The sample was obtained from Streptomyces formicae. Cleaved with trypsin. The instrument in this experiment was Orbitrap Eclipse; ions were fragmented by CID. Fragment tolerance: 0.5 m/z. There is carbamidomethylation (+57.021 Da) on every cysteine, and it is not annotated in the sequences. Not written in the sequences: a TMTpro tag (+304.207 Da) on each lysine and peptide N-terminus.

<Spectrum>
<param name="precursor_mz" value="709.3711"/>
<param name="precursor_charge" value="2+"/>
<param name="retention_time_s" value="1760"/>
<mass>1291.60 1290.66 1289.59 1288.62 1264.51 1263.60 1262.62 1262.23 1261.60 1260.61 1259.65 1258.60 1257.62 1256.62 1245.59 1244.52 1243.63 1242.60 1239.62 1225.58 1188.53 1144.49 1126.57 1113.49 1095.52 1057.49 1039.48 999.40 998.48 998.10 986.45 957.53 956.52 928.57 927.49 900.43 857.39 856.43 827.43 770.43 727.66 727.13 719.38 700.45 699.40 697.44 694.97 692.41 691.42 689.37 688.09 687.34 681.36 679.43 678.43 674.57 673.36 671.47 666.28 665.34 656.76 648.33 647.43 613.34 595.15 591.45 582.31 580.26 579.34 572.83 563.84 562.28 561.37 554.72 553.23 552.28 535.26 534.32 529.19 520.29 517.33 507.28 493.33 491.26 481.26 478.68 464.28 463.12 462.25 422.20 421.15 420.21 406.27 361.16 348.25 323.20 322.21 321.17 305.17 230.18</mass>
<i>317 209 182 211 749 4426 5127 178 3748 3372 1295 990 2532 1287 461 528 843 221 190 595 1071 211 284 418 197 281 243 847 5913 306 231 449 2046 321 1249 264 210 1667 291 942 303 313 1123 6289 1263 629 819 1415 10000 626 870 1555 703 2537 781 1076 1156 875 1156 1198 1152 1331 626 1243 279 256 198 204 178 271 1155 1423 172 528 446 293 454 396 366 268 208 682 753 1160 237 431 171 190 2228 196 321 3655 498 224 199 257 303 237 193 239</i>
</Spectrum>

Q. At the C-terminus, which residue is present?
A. Arginine, R.

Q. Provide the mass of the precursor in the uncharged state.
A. By the relation M = (m/z − 1.00728) × 2, M is 1416.728 Da.

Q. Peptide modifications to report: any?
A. No, there is none to report.

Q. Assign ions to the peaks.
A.
y3 361.16
b1 420.21
b1 isotope 421.15
y4 462.25
y4 isotope 463.12
b2 491.26
a3 534.32
b3 562.28
y5 591.45
y6 648.33
a4 671.47
b4-18 681.36
b4 699.40
p-18^2+ 700.45
y7 719.38
b5 770.43
b6 827.43
y8 856.43
y8 isotope 857.39
y9 927.49
b7 956.52
b7 isotope 957.53
y10 998.48
y10 isotope 999.40
b8-18 1039.48
b8 1057.49
b9-18 1126.57
b9 1144.49
b10-18 1225.58
b10 1243.63
b10 isotope 1244.52

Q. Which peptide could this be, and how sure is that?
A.
- DAAHAGETSVR	0.99